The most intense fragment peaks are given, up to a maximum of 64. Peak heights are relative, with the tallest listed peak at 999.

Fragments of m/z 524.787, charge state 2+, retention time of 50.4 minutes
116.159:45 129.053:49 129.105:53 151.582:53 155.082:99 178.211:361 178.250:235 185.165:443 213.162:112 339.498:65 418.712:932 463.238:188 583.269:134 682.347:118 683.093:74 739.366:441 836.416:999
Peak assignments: [(583.27, "y6"), (682.35, "y7 +V"), (739.37, "y8 +G"), (836.42, "y9 +P"), (213.16, "b2 +VL"), (185.17, "a2"), (155.08, "int(PG)")]
Candidate sequences:
1) VLPGVAALTDA with a sodium ion in place of a proton (+21.982 Da); the site is not settled 40%
2) something unlisted 60%

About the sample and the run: Material from Pyropia haitanensis was analysed. The study asks how the intertidal red alga Neoporphyra haitanensis responds at the protein level to desiccation and rehydration cycling. Thalli were air-dried to set relative water contents and then rehydrated. These runs compare fully hydrated thalli with thalli dried to 5% relative water content, using label-free proteomics. Proteolytic enzyme: trypsin. MS2 spectra: HCD, acquired on Orbitrap Fusion Lumos.